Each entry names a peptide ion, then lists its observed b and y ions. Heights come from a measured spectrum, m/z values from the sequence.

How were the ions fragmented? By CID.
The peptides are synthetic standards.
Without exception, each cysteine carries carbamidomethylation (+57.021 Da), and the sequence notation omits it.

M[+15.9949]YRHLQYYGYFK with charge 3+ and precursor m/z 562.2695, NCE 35
229.126 | 1 y(3)(2+); 234.107 | 1 b(3)(2+); 257.637 | 1 y(4)(2+); 294.181 | 4 y(2); 302.637 | 5 b(4)(2+); 311.106 | 1 b(2); 339.168 | 1 y(5)(2+); 359.179 | 5 b(5)(2+)
420.700 | 1 y(6)(2+); 423.208 | 30 b(6)(2+); 457.245 | 2 y(3); 467.207 | 3 b(3); 484.729 | 3 y(7)(2+); 504.740 | 9 b(7)(2+); 514.266 | 12 y(4); 541.271 | 100 y(8)(2+)
586.271 | 7 b(8)(2+); 604.266 | 29 b(4); 609.801 | 3 y(9)(2+); 614.782 | 27 b(9)(2+); 677.329 | 17 y(5); 687.851 | 9 y(10)(2+); 696.314 | 26 b(10)(2+); 717.350 | 11 b(5)
769.848 | 10 b(11)(2+); 840.393 | 36 y(6); 845.409 | 3 b(6); 968.451 | 10 y(7); 1008.472 | 1 b(7); 1081.535 | 1 y(8); 1171.535 | 1 b(8); 1218.594 | 1 y(9)
1228.557 | 1 b(9); 1374.695 | 1 y(10); 1391.620 | 1 b(10)

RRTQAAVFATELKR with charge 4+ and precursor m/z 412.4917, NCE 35
139.438 | 1 y(3)(3+); 152.111 | 1 y(2)(2+); 157.108 | 4 b(2)(2+); 175.119 | 49 y(1); 181.443 | 1 b(4)(3+); 182.452 | 1 y(4)(3+); 205.122 | 1 b(5)(3+); 207.632 | 2 b(3)(2+)
216.134 | 1 y(5)(3+); 239.813 | 2 y(6)(3+); 271.662 | 4 b(4)(2+); 273.174 | 5 y(4)(2+); 288.836 | 4 y(7)(3+); 303.214 | 62 y(2); 307.180 | 5 b(5)(2+); 313.210 | 5 b(2)
321.859 | 2 y(8)(3+); 323.698 | 2 y(5)(2+); 334.526 | 4 b(9)(3+); 345.538 | 3 y(9)(3+); 359.216 | 17 y(6)(2+); 368.209 | 16 b(10)(3+); 369.217 | 5 y(10)(3+); 411.903 | 1 y(11)(3+)
414.257 | 2 b(3); 416.298 | 85 y(3); 445.586 | 3 y(12)(3+); 448.918 | 2 b(12)(3+); 482.285 | 14 y(8)(2+); 491.616 | 5 b(13)(3+); 497.619 | 9 y(13)(3+); 517.803 | 10 y(9)(2+)
542.316 | 1 b(4); 545.341 | 100 y(4); 551.809 | 54 b(10)(2+); 553.322 | 11 y(10)(2+); 613.353 | 1 b(5); 616.331 | 88 b(11)(2+); 617.351 | 87 y(11)(2+); 646.388 | 59 y(5)
672.873 | 7 b(12)(2+); 684.390 | 2 b(6); 717.425 | 11 y(6); 783.458 | 3 b(7); 864.494 | 3 y(7); 930.527 | 1 b(8); 963.562 | 1 y(8); 1001.564 | 1 b(9)
1034.599 | 1 y(9)

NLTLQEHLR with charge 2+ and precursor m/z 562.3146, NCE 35
175.119 | 8 y(1); 228.134 | 26 b(2); 288.203 | 16 y(2); 329.182 | 18 b(3); 341.685 | 3 y(5)(2+); 398.227 | 5 y(6)(2+); 425.262 | 30 y(3); 442.266 | 4 b(4)
448.751 | 88 y(7)(2+); 475.259 | 2 b(8)(2+); 505.293 | 19 y(8)(2+); 554.305 | 51 y(4); 570.325 | 2 b(5); 682.363 | 75 y(5); 699.367 | 6 b(6); 795.447 | 71 y(6)
836.426 | 13 b(7); 896.495 | 100 y(7); 949.510 | 19 b(8); 1009.579 | 1 y(8)

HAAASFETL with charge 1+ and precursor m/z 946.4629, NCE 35
280.140 | 2 b(3); 351.178 | 13 b(4); 362.192 | 1 y(3); 438.210 | 11 b(5); 509.261 | 1 y(4); 585.278 | 30 b(6); 596.293 | 3 y(5); 667.330 | 5 y(6)
714.321 | 100 b(7); 738.367 | 11 y(7); 809.404 | 6 y(8); 815.368 | 86 b(8)

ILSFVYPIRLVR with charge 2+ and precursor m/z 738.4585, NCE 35
227.175 | 6 b(2); 274.187 | 5 y(2); 314.207 | 7 b(3); 377.258 | 9 y(6)(2+); 387.271 | 15 y(3); 458.790 | 22 y(7)(2+); 461.276 | 4 b(4); 508.324 | 14 y(8)(2+)
543.373 | 5 y(4); 545.326 | 3 b(9)(2+); 560.344 | 11 b(5); 581.858 | 30 y(9)(2+); 625.374 | 68 y(10)(2+); 651.403 | 2 b(11)(2+); 656.457 | 4 y(5); 681.916 | 30 y(11)(2+)
723.408 | 30 b(6); 753.509 | 38 y(6); 820.460 | 1 b(7); 916.573 | 48 y(7); 933.544 | 2 b(8); 1015.641 | 14 y(8); 1089.646 | 15 b(9); 1162.709 | 4 y(9)
1202.730 | 10 b(10); 1249.742 | 14 y(10); 1301.798 | 100 b(11); 1362.826 | 1 y(11)

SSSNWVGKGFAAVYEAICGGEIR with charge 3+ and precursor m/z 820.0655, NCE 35
262.103 | 1 b(3); 266.148 | 1 y(5)(2+); 288.203 | 22 y(2); 346.163 | 1 y(6)(2+); 376.146 | 1 b(4); 402.705 | 2 y(7)(2+); 417.246 | 22 y(3); 438.224 | 2 y(8)(2+)
452.220 | 1 b(9)(2+); 474.267 | 19 y(4); 525.754 | 2 b(10)(2+); 531.289 | 84 y(5); 561.272 | 3 b(11)(2+); 562.226 | 5 b(5); 584.277 | 13 y(10)(2+); 596.791 | 10 b(12)(2+)
633.811 | 7 y(11)(2+); 646.325 | 20 b(13)(2+); 661.294 | 8 b(6); 669.330 | 6 y(12)(2+); 691.319 | 100 y(6); 704.848 | 7 y(13)(2+); 718.315 | 7 b(7); 727.857 | 14 b(14)(2+)
778.382 | 14 y(14)(2+); 792.378 | 76 b(15)(2+); 804.403 | 55 y(7); 827.897 | 12 b(16)(2+); 846.410 | 7 b(8); 870.941 | 14 y(16)(2+); 875.440 | 48 y(8); 884.439 | 64 b(17)(2+)
899.451 | 10 y(17)(2+); 903.432 | 4 b(9); 948.985 | 6 y(18)(2+); 964.454 | 86 b(18)(2+); 992.965 | 15 b(19)(2+); 1004.483 | 26 y(9); 1021.475 | 54 b(20)(2+); 1042.025 | 4 y(19)(2+)
1050.500 | 11 b(10); 1085.997 | 88 b(21)(2+); 1099.047 | 4 y(20)(2+); 1121.537 | 7 b(11); 1142.539 | 73 b(22)(2+); 1142.563 | 73 y(21)(2+); 1167.546 | 20 y(10); 1192.575 | 8 b(12)
1266.615 | 3 y(11); 1291.643 | 14 b(13); 1337.652 | 1 y(12); 1408.689 | 1 y(13); 1454.706 | 2 b(14); 1555.757 | 1 y(14); 1583.749 | 2 b(15); 1654.786 | 2 b(16)
1767.870 | 1 b(17)

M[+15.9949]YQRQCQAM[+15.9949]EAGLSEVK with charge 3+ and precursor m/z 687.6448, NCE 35
246.181 | 16 y(2); 288.174 | 1 y(5)(2+); 298.136 | 4 b(4)(2+); 311.106 | 8 b(2); 316.684 | 2 y(6)(2+); 352.203 | 1 y(7)(2+); 362.166 | 2 b(5)(2+); 375.224 | 7 y(3)
416.724 | 2 y(8)(2+); 439.165 | 10 b(3); 442.181 | 16 b(6)(2+); 462.256 | 37 y(4); 490.242 | 17 y(9)(2+); 506.210 | 36 b(7)(2+); 525.760 | 15 y(10)(2+); 541.729 | 40 b(8)(2+)
575.340 | 18 y(5); 589.790 | 8 y(11)(2+); 595.266 | 10 b(4); 615.247 | 58 b(9)(2+); 632.361 | 100 y(6); 669.805 | 73 y(12)(2+); 679.768 | 48 b(10)(2+); 703.398 | 59 y(7)
715.286 | 53 b(11)(2+); 723.324 | 22 b(5); 733.834 | 7 y(13)(2+); 743.797 | 24 b(12)(2+); 800.339 | 36 b(13)(2+); 811.885 | 40 y(14)(2+); 832.441 | 60 y(8); 843.855 | 23 b(14)(2+)
875.914 | 39 y(15)(2+); 883.355 | 13 b(6); 908.377 | 15 b(15)(2+); 957.911 | 24 b(16)(2+); 979.477 | 53 y(9); 1011.414 | 24 b(7); 1050.514 | 38 y(10); 1082.451 | 17 b(8)
1178.572 | 6 y(11); 1229.486 | 3 b(9); 1338.603 | 1 y(12); 1358.529 | 1 b(10); 1599.671 | 1 b(13)

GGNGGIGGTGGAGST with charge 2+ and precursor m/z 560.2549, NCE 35
207.098 | 4 y(2); 229.093 | 5 b(3); 264.119 | 5 y(3); 286.115 | 8 b(4); 335.156 | 5 y(4); 343.136 | 6 b(5); 392.178 | 10 y(5); 449.199 | 25 y(6)
456.220 | 57 b(6); 513.242 | 17 b(7); 550.247 | 18 y(7); 570.263 | 3 b(8); 607.268 | 28 y(8); 664.290 | 100 y(9); 671.311 | 13 b(9); 728.332 | 9 b(10)
777.374 | 19 y(10); 785.354 | 21 b(11); 834.395 | 7 y(11); 856.391 | 8 b(12); 891.417 | 6 y(12); 913.412 | 6 b(13); 1000.444 | 8 b(14); 1005.460 | 1 y(13)
1062.481 | 1 y(14)

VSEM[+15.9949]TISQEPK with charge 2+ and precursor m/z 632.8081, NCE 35
187.108 | 1 b(2); 244.166 | 22 y(2); 316.150 | 2 b(3); 351.195 | 1 y(6)(2+); 373.208 | 15 y(3); 463.186 | 8 b(4); 475.237 | 5 y(8)(2+); 501.267 | 13 y(4)
539.758 | 30 y(9)(2+); 564.233 | 4 b(5); 583.274 | 26 y(10)(2+); 588.299 | 100 y(5); 677.317 | 19 b(6); 701.383 | 22 y(6); 764.349 | 3 b(7); 802.430 | 31 y(7)
892.408 | 12 b(8); 949.466 | 21 y(8); 1021.451 | 23 b(9); 1078.509 | 9 y(9); 1118.503 | 2 b(10); 1165.541 | 3 y(10)

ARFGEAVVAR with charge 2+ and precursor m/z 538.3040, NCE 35
175.119 | 27 y(1); 228.146 | 17 b(2); 246.156 | 7 y(2); 258.169 | 1 y(5)(2+); 281.143 | 1 b(5)(2+); 316.661 | 2 b(6)(2+); 345.224 | 12 y(3); 351.201 | 1 y(7)(2+)
366.195 | 3 b(7)(2+); 375.214 | 4 b(3); 415.730 | 5 b(8)(2+); 424.735 | 2 y(8)(2+); 432.235 | 4 b(4); 444.293 | 14 y(4); 451.248 | 1 b(9)(2+); 502.785 | 6 y(9)(2+)
515.330 | 70 y(5); 561.278 | 35 b(5); 632.315 | 13 b(6); 644.373 | 11 y(6); 701.394 | 42 y(7); 731.383 | 44 b(7); 830.452 | 40 b(8); 848.462 | 100 y(8)
901.489 | 61 b(9)

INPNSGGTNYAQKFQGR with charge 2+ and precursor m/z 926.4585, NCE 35
325.187 | 1 b(3); 360.199 | 2 y(3); 439.230 | 1 b(4); 499.264 | 1 y(8)(2+); 507.267 | 7 y(4); 526.262 | 1 b(5); 556.286 | 1 y(9)(2+); 583.283 | 1 b(6)
635.320 | 4 y(11)(2+); 635.362 | 4 y(5); 640.305 | 1 b(7); 663.831 | 1 y(12)(2+); 673.328 | 2 b(13)(2+); 707.347 | 4 y(13)(2+); 741.353 | 1 b(8); 763.421 | 4 y(6)
764.369 | 3 y(14)(2+); 812.895 | 100 y(15)(2+); 834.458 | 6 y(7); 839.403 | 2 b(16)(2+); 855.396 | 2 b(9); 869.916 | 6 y(16)(2+); 997.521 | 4 y(8); 1018.459 | 1 b(10)
1089.496 | 1 b(11); 1111.564 | 3 y(9); 1212.612 | 2 y(10); 1217.555 | 1 b(12); 1269.633 | 4 y(11); 1326.655 | 6 y(12); 1345.650 | 1 b(13); 1413.687 | 4 y(13)
1492.718 | 1 b(14); 1527.730 | 1 y(14); 1620.776 | 1 b(15); 1624.783 | 3 y(15); 1677.798 | 1 b(16)

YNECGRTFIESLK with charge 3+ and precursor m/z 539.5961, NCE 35
174.118 | 1 y(3)(2+); 260.197 | 1 y(2); 278.114 | 13 b(2); 295.181 | 1 y(5)(2+); 347.229 | 3 y(3); 368.716 | 1 y(6)(2+); 390.658 | 3 b(6)(2+); 407.156 | 5 b(3)
419.239 | 1 y(7)(2+); 441.182 | 2 b(7)(2+); 476.271 | 6 y(4); 497.290 | 5 y(8)(2+); 514.716 | 3 b(8)(2+); 525.801 | 22 y(9)(2+); 567.187 | 1 b(4); 571.258 | 1 b(9)(2+)
589.356 | 12 y(5); 605.816 | 27 y(10)(2+); 624.208 | 1 b(5); 670.337 | 100 y(11)(2+); 679.296 | 1 b(11)(2+); 727.359 | 49 y(12)(2+); 736.424 | 4 y(6); 780.309 | 1 b(6)
837.472 | 3 y(7); 881.357 | 1 b(7); 993.573 | 1 y(8); 1028.425 | 1 b(8); 1141.510 | 1 b(9); 1210.625 | 1 y(10)